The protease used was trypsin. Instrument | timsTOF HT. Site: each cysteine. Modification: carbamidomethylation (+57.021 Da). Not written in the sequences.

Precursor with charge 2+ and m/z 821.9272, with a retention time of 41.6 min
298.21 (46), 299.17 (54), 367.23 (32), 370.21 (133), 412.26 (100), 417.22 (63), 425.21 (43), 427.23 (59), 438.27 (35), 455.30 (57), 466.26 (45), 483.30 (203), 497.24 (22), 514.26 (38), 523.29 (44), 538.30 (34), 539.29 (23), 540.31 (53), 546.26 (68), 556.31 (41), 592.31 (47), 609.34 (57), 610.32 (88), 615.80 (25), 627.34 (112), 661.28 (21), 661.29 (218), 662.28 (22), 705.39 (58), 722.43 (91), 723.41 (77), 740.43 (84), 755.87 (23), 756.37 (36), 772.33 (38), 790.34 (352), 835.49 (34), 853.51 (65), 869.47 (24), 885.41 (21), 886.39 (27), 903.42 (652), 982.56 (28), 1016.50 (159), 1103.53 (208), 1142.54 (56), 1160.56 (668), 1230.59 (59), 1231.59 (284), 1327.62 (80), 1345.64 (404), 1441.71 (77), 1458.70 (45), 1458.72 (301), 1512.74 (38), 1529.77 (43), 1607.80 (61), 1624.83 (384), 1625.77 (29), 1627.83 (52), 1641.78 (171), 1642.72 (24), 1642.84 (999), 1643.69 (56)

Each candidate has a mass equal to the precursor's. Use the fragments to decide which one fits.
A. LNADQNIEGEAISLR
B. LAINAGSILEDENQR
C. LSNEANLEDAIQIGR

The answer is B, LAINAGSILEDENQR. Tally of matched b and y ions: 2 for A, 20 for B and 1 for C.

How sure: 99%
Annotation:
- b3, 298.21
- internal AIN, 299.17
- internal AINA, 370.21
- b4, 412.26
- y3, 417.22
- a5, 455.30
- b5-NH3, 466.26
- b5, 483.30
- b6-NH3, 523.29
- b6, 540.31
- y4, 546.26
- b7-H2O, 609.34
- b7-NH3, 610.32
- b7, 627.34
- y5, 661.29
- b8-H2O, 722.43
- b8-NH3, 723.41
- b8, 740.43
- y14-H2O(2+), 756.37
- y6-H2O, 772.33
- y6, 790.34
- b9, 853.51
- y7-H2O, 885.41
- y7-NH3, 886.39
- y7, 903.42
- b10, 982.56
- y8, 1016.50
- y9, 1103.53
- y10-H2O, 1142.54
- y10, 1160.56
- y11, 1231.59
- y12-H2O, 1327.62
- y12, 1345.64
- y13-NH3, 1441.71
- y13, 1458.72
- y14-NH3, 1512.74
- y14, 1529.77
- p, 1642.84